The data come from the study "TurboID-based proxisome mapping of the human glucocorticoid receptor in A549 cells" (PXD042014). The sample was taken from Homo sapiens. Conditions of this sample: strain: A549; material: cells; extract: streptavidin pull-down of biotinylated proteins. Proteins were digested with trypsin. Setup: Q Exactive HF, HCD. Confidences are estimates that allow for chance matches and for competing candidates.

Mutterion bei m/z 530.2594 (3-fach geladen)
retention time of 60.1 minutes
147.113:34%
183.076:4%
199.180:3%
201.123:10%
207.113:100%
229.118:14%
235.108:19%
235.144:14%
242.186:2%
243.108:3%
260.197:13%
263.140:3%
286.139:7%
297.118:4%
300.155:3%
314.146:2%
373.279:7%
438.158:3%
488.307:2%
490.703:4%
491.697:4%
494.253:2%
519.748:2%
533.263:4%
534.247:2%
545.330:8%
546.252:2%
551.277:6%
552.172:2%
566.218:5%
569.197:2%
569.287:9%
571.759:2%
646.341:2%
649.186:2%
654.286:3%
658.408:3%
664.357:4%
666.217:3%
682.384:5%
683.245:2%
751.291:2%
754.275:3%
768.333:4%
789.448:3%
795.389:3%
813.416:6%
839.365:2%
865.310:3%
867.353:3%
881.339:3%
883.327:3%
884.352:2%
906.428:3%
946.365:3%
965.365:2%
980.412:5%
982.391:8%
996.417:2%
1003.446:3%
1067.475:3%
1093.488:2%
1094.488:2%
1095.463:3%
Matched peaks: no assignments
Best hit: unidentified